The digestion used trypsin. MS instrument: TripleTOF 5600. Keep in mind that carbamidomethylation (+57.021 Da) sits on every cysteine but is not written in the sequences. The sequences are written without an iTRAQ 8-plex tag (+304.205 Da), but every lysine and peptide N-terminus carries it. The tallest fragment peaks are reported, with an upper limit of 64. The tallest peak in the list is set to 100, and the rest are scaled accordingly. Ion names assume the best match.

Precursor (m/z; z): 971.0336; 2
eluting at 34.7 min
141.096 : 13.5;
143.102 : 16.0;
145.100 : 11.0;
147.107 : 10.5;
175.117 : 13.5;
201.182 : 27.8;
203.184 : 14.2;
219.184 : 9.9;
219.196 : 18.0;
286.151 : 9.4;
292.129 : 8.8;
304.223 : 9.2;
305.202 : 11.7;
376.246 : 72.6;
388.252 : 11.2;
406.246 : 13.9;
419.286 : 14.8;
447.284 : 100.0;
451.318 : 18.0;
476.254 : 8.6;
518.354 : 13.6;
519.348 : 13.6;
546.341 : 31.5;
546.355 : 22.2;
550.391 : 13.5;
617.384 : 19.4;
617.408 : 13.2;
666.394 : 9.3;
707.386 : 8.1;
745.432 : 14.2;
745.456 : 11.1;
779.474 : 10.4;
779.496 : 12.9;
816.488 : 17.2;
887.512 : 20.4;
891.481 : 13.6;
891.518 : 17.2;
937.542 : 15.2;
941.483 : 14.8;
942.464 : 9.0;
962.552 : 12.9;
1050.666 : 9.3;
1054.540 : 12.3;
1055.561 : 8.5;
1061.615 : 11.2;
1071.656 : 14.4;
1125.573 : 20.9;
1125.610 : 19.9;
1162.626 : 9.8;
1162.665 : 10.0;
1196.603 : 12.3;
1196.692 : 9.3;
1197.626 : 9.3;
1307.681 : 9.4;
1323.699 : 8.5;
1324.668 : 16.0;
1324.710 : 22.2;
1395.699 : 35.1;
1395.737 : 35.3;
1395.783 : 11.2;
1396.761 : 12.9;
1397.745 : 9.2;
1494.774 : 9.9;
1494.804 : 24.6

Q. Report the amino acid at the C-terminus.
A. R, arginine.

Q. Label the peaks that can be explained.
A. y1 at 175.117 | y5 at 707.386 | y7 at 941.483 | y9 at 1125.610 | y11 at 1324.710 | y12 at 1395.737 | y13 at 1494.804 | b1 at 376.246 | b2 at 447.284 | b3 at 546.355 | b4 at 617.384 | b5 at 745.456 | b6 at 816.488 | b7 at 887.512 | b9 at 1071.656 | y2-NH3 at 286.151 | y11-NH3 at 1307.681 | a2 at 419.286 | a3 at 518.354 | precursor-NH3(2+) at 962.552 | int(YQ) at 292.129 | int(LAYQ) at 476.254

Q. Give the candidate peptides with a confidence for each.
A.
  AAVAQAALAYQLYQR (prob. 99%)

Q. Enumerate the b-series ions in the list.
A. b1, b2, b3, b4, b5, b6, b7 and b9.